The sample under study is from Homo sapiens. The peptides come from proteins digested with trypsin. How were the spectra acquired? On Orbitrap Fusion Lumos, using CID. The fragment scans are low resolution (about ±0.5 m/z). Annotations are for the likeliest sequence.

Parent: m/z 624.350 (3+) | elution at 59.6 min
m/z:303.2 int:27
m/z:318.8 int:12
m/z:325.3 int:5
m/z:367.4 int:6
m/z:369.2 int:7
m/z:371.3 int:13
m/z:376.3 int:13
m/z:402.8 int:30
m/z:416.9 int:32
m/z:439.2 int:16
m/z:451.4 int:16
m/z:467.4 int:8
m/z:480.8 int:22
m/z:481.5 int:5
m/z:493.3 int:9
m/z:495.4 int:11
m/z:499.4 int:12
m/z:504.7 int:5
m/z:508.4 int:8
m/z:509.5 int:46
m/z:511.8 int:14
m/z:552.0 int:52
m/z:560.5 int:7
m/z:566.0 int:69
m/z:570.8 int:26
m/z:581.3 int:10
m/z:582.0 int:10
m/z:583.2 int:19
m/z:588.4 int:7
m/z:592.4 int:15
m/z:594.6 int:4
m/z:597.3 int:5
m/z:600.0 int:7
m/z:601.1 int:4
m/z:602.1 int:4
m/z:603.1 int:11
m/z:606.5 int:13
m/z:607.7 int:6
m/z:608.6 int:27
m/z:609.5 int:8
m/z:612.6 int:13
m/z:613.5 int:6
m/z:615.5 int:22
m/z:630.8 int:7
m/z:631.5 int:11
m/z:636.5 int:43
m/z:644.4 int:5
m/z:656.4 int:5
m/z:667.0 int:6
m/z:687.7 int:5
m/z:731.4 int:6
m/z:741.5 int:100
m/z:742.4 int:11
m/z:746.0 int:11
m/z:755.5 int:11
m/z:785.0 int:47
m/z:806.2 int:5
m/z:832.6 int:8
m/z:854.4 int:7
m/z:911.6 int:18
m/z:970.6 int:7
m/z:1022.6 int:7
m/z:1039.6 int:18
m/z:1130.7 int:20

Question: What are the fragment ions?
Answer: 303.2 [y(2) +QR], 644.4 [y(5) +PED], 741.5 [y(6) +P], 371.3 [y(6) 2+], 854.4 [y(7) +L], 911.6 [y(8) +G], 1039.6 [y(9) +Q], 499.4 [b(3) +(tmt)-LGV], 636.5 [b(4) +H], 318.8 [b(4) 2+], 367.4 [b(5) 2+ +P], 832.6 [b(6) +V], 416.9 [b(6) 2+], 480.8 [b(7) 2+ +Q], 509.5 [b(8) 2+ +G], 1130.7 [b(9) +L], 566.0 [b(9) 2+], 785.0 [b(13) 2+], 1022.6 [y(9)-NH3], 742.4 [y(6) iso1]

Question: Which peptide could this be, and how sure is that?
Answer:
* (tmt)-LGVHPVQGLPPEDQR	99%